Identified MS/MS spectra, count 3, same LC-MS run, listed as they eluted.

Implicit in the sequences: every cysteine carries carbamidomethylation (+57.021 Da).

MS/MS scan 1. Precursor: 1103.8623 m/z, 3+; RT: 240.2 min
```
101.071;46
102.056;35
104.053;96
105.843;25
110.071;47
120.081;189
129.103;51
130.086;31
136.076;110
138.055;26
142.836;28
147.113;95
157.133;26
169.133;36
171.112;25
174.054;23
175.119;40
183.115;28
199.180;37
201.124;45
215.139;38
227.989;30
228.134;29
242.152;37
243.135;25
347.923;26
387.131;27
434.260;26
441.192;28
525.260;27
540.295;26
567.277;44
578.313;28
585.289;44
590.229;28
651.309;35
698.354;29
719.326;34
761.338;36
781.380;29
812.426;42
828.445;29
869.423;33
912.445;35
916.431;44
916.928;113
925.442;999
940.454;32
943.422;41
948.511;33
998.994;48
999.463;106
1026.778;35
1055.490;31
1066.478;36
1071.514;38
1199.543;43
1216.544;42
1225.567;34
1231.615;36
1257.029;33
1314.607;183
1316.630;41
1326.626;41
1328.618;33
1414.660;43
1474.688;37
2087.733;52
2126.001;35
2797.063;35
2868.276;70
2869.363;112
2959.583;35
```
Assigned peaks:
* 147.113 = y1
* 434.260 = y4
* 999.463 = y9
* 1314.607 = y12
* 925.442 = y17^2
* 585.289 = b6
* 1216.544 = b12
* 129.103 = y1-H2O
* 130.086 = y1-NH3
* 916.431 = y17-H2O^2
* 916.928 = y17-NH3^2
* 567.277 = b6-H2O
* 228.134 = a3
* 183.115 = int SL-H2O
* 201.124 = int SL
* 215.139 = int EL-CO
* 243.135 = int EL
* 651.309 = int PPNQVD
* 101.071 = immonium Q
* 102.056 = immonium E
* 104.053 = immonium M
* 120.081 = immonium F
Best candidate: SAPSELINMTGDLMPPNQVDSLSDDFTSLSK (0.90)
Mods: none
Cleavages seen: 7 of 30
Neutral mass: 3308.565 Da

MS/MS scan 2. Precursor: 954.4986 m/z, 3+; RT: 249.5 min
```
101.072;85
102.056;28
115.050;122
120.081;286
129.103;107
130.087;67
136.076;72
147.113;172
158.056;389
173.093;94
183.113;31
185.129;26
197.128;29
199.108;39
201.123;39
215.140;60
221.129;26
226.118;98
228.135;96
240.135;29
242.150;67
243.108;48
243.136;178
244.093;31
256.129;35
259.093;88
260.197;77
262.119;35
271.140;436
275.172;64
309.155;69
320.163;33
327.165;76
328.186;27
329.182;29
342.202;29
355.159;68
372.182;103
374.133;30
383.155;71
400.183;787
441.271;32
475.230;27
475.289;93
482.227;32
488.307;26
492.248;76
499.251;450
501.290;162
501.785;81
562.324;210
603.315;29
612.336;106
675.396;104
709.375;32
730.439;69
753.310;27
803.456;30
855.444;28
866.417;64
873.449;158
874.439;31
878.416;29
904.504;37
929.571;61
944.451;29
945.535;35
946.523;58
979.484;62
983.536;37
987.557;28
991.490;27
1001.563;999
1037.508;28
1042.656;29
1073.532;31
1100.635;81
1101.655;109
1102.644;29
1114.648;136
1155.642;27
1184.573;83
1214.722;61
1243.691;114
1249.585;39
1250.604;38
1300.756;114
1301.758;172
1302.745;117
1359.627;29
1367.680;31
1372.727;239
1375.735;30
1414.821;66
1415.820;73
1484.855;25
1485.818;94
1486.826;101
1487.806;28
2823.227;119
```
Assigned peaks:
* 147.113 = y1
* 275.172 = y2
* 475.289 = y4
* 562.324 = y5
* 803.456 = y7
* 904.504 = y8
* 1001.563 = y9
* 501.290 = y9^2
* 1114.648 = y10
* 1243.691 = y11
* 1372.727 = y12
* 1485.818 = y13
* 158.056 = b1
* 271.140 = b2
* 400.183 = b3
* 499.251 = b4
* 612.336 = b5
* 873.449 = b7
* 129.103 = y1-H2O
* 130.087 = y1-NH3
* 383.155 = b3-NH3
* 482.227 = b4-NH3
* 855.444 = b7-H2O
* 1359.627 = b11-NH3
* 183.113 = int IS-H2O
* 199.108 = int PT
* 201.123 = int IS
* 215.140 = int LE-CO
* 228.135 = int LN
* 242.150 = int QI
* 243.108 = int NQ
* 243.136 = int LE
* 259.093 = int EE
* 262.119 = int NF
* 309.155 = int PTQ-H2O
* 327.165 = int PTQ
* 329.182 = int QIS
* 342.202 = int LEV
* 101.072 = immonium Q
* 102.056 = immonium E
* 120.081 = immonium F
* 1486.826 = y13 isotope
Best candidate: (carb)-NLEVLNFFNNQIEELPTQISSLQK (0.99)
Mods: carbamylation on the N-terminus
Cleavages seen: 17 of 23
Neutral mass: 2860.474 Da

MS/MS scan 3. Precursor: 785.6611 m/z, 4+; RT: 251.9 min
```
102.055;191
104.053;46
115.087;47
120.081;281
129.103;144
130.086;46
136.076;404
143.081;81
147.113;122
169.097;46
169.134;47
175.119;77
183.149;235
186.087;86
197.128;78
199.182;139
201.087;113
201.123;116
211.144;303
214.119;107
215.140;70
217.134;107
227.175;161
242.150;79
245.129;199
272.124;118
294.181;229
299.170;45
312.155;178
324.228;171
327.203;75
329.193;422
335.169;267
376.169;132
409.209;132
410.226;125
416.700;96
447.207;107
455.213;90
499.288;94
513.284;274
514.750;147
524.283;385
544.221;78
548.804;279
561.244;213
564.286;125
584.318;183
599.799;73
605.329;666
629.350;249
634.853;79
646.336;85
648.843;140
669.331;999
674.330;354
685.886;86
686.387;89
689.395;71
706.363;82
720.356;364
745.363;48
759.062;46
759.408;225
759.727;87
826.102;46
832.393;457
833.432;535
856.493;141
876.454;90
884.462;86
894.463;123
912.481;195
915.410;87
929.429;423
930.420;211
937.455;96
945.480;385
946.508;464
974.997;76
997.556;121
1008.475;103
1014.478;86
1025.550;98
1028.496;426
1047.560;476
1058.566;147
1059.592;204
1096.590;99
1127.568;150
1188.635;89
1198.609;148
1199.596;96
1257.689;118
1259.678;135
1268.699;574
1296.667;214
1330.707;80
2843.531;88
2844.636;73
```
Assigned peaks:
* 175.119 = y1
* 329.193 = y3
* 669.331 = y6
* 335.169 = y6^2
* 832.393 = y7
* 416.700 = y7^2
* 945.480 = y8
* 1058.566 = y9
* 1268.699 = y11
* 634.853 = y11^2
* 211.144 = b2
* 929.429 = b8
* 1028.496 = b9
* 1127.568 = b10
* 1198.609 = b11
* 1047.560 = y19-H2O^2
* 183.149 = a2
* 299.170 = int ANI
* 324.228 = int IPL
* 376.169 = int PFM
* 447.207 = int APFM
* 455.213 = int PELD
* 674.330 = int PFMANI
* 102.055 = immonium E
* 104.053 = immonium M
* 120.081 = immonium F
* 136.076 = immonium Y
Best candidate: IPELDMTEVVAPFMANIPLLLYPQDGPR (0.90)
Mods: none
Cleavages seen: 12 of 27
Neutral mass: 3138.615 Da

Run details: The sample was taken from Homo sapiens. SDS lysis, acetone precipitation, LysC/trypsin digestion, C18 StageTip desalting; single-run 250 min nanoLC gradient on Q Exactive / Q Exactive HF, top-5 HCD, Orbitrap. Sample conditions: material: cell line; strain: TOV112DR. The peptides result from digestion with trypsin. How were the ions fragmented? By HCD.